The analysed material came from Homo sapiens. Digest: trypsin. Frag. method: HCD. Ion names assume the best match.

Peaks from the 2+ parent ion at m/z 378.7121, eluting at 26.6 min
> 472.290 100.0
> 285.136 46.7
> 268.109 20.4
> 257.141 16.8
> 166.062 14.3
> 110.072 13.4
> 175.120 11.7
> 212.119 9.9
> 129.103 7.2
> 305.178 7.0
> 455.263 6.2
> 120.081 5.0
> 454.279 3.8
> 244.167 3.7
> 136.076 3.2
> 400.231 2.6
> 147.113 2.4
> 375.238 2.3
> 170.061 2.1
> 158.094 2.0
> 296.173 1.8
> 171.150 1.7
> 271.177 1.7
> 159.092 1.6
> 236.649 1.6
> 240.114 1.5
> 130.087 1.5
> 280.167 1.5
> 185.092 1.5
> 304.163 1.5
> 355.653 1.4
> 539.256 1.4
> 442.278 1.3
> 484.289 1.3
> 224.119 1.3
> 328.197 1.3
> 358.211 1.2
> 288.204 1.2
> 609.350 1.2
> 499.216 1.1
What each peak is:
m/z 175.120: y1 +R
m/z 288.204: y2 +L
m/z 375.238: y3 +S
m/z 472.290: y4 +P
m/z 236.649: y4^2
m/z 609.350: y5 +H
m/z 305.178: y5^2
m/z 285.136: b2 +FH
m/z 158.094: y1-NH3
m/z 271.177: y2-NH3
m/z 358.211: y3-NH3
m/z 454.279: y4-H2O
m/z 455.263: y4-NH3
m/z 296.173: y5-H2O^2
m/z 257.141: a2
m/z 185.092: int(PS)
m/z 110.072: imm H
m/z 120.081: imm F
Sequence: FHPSLR - 99%
Chemical formula: C35H53N11O8
Calculated monoisotopic mass: 755.4079 Da
Matched intensity: 73%
Source protein: 28S rRNA (cytosine(4447)-C(5))-methyltransferase (NOP2, P46087)
Protein positions: 559-564
Species: Homo sapiens
Precursor neutral mass: 755.410 Da